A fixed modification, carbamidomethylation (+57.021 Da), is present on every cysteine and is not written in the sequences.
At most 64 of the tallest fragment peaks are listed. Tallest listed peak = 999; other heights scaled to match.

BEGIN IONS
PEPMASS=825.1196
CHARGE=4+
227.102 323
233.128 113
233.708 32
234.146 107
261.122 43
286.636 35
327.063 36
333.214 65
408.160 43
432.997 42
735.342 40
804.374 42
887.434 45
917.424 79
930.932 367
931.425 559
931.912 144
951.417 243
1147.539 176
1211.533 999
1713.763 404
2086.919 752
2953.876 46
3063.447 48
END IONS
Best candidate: KGVAGGYGCFESRTDAGFPEPYM(+15.99)QNNDVSK
Match confidence: 0.60
Other candidates: something else (0.40)
Observed mass: 3296.449 Da
Fragment assignments:
* 234.146 = y_2 +SK
* 333.214 = y_3 +V
* 804.374 = y_7
* 951.417 = y_8 +M(+15.99)
* 1211.533 = y_10 +PY
* 1713.763 = b_17
* 930.932 = b_18++ +F
* 2086.919 = b_20 +PE
* 1147.539 = y_10-CH4SO
* 227.102 = int(PE)
* 233.128 = int(PY-CO)
* 261.122 = int(PY)
* 408.160 = int(PYM(+15.99))

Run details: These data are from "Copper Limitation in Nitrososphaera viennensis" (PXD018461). Material from Nitrososphaera viennensis EN76 was analysed. Biomass filtered, bead-beating lysis, TRIzol protein extraction, methanol/acetone wash, in-solution Lys-C/trypsin digestion, desalting; 0.5 µg peptides on EASY-Spray C18, label-free DDA HCD on Q Exactive Plus. The sample: strain: EN76; material: cells; treatment: copper limitation (TETA chelator); time: 13 days; extract: TRIzol protein extract. Digestion was done with trypsin. Mass spectrometer used: Q Exactive Plus. The peak lists were processed by MaxQuant, which moves fragments of known charge to their 1+ m/z.